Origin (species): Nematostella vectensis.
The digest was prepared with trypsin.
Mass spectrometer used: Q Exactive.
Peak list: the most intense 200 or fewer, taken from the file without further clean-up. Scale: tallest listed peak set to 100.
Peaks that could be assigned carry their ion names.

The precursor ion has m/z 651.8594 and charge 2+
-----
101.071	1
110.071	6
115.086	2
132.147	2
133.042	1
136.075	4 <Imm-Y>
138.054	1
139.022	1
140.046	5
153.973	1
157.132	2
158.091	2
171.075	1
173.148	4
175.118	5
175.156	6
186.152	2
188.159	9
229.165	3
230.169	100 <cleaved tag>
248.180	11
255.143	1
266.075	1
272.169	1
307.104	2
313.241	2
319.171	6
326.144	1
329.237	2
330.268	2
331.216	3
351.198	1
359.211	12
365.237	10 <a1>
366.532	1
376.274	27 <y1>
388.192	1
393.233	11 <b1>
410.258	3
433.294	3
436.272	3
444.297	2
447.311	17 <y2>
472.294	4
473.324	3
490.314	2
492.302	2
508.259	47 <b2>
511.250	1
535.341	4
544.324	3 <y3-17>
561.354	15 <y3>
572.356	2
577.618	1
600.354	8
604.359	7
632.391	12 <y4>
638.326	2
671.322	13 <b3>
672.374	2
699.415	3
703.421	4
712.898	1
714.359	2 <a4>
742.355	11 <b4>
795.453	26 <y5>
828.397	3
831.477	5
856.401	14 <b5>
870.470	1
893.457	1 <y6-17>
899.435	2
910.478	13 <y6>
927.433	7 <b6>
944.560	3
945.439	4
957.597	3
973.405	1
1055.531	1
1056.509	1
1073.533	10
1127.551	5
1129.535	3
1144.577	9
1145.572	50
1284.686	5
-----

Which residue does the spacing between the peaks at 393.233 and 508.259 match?
Here the gap is 115.026, a match for aspartate (D) with its residue mass of 115.027.

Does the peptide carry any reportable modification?
Yes, it has a TMT 6/10/11-plex tag on the N-terminus and a TMT 6/10/11-plex tag on K7.

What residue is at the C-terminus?
The residue is lysine (K).

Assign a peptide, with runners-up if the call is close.
1. (tmt)-YDYANAK(tmt): 99%

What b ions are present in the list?
b1, b2, b3, b4, b5 and b6.

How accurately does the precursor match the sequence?
Error +1.6 ppm vs. calculated m/z 651.8583.

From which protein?
SCP domain-containing protein (NEMVEDRAFT_v1g117600, A7SGM4), residues 87 to 93.